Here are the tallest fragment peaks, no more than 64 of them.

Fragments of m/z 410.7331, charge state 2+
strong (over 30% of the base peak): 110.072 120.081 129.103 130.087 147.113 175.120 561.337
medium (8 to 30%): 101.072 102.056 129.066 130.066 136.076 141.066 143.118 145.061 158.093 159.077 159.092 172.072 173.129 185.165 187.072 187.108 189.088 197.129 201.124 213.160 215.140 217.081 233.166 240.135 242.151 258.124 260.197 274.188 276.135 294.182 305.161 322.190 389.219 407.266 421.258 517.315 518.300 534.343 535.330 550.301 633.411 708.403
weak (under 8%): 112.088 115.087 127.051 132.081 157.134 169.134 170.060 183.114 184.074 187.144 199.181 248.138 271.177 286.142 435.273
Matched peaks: y1 +K (147.113), y2 +I (260.197), y3 +F (407.266), y4 +Q (535.330), b3 +DGI (286.142), y1-18 (129.103), y1-17 (130.087), y4-18 (517.315), y4-17 (518.300), a2 (145.061), int(IQF) (389.219), Q immonium (101.072), F immonium (120.081)
What it could be:
- DGIQFIK (99%)
Modified residues: none
Formula: C38H61N9O11
Theoretical neutral mass: 819.4491 Da
Mass error: +3.2 ppm
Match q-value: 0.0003
Protein match: Probable protein transport protein Sec61 subunit gamma (9G6.310, Q9C2D4)
Taxon: Neurospora crassa
Measured neutral mass: 819.452 Da

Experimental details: The biological source of the sample is Neurospora crassa. Sample details: strain: FGSC 2489; genotype: wild type; medium: Vogel's salts, pre-grown on 2% sucrose; treatment: D-xylose; dose: 2 mM; time: 2 minute. Protease used: trypsin. Analysis was carried out on Q Exactive.